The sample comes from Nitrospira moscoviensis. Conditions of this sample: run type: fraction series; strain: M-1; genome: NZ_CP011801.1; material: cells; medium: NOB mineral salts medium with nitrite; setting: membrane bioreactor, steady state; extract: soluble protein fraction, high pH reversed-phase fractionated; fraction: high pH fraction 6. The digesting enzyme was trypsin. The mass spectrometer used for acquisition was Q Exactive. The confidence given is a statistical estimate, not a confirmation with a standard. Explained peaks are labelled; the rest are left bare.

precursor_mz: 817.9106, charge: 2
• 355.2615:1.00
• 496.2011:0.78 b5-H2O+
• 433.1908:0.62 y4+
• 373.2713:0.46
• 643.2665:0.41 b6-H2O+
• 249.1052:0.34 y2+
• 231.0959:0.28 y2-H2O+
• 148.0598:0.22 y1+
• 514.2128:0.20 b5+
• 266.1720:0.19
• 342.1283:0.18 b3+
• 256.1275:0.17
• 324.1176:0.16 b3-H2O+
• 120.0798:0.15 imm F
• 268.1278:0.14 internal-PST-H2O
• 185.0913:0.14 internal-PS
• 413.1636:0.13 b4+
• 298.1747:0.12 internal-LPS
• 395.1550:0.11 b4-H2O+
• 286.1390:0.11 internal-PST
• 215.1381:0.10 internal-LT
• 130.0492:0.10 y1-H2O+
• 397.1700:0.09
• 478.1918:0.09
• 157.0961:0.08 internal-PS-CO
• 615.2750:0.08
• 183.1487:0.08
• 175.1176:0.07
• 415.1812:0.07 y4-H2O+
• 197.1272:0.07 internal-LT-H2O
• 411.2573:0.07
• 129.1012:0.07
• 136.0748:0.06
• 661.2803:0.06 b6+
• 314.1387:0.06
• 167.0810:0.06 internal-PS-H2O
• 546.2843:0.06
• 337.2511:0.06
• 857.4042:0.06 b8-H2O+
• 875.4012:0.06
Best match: [Gln->pyro-Glu]-QETATFLTLTLPSTE
Confidence: 99%
Matched intensity: 64%
Bond coverage: 7 of 14
Protein's organism: Nitrospira moscoviensis
Order taken from the database: Q1-T3, L7-L11, P12-S13